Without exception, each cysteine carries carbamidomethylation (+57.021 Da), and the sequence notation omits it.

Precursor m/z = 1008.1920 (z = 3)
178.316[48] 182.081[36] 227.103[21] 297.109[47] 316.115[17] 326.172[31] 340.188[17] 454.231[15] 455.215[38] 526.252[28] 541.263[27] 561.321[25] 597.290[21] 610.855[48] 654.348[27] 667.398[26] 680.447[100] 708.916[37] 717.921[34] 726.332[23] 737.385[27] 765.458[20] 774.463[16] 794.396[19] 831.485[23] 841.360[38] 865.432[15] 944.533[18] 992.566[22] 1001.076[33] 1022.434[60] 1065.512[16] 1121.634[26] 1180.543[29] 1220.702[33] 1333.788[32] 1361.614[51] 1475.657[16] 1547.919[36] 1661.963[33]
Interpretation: LSRLPIPESQVITINPELPVEEAAEDY
Probability correct: 90%
Modified residues: none
Calculated mass: 3021.5546 Da
Precursor error: -0.2 ppm
Bonds covered: 11 of 26
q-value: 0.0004
Precursor neutral mass: 3021.554 Da
Order not fixed by the main ion series: L1-I6, P7-Q10, P16-E17, P19-E25
Assignments:
  182.081 y1
  297.109 y2
  1022.434 y9
  1361.614 y12
  1475.657 y13
  680.447 b6
  1121.634 b10
  561.321 b10(2+)
  1220.702 b11
  610.855 b11(2+)
  1333.788 b12
  667.398 b12(2+)
  717.921 b13(2+)
  1547.919 b14
  774.463 b14(2+)
  1661.963 b15
  831.485 b15(2+)
  944.533 b17(2+)
  1001.076 b18(2+)
  708.916 b13-H2O(2+)
  765.458 b14-H2O(2+)
  992.566 b18-NH3(2+)
  227.103 internal PE
  316.115 internal AED
  326.172 internal PVE
  340.188 internal IPE
  454.231 internal INPE
  455.215 internal PVEE
  526.252 internal PVEEA
  541.263 internal PESQV
  597.290 internal PVEEAA
  654.348 internal PESQVI

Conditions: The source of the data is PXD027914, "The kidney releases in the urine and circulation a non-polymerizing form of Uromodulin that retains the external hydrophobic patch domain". Sample source (organism): Homo sapiens. The sample: method: Orbitrap Fusion Lumos, chymotrypsin digest, EThcD. The peptides come from proteins digested with chymotrypsin. Fragmentation used: HCD.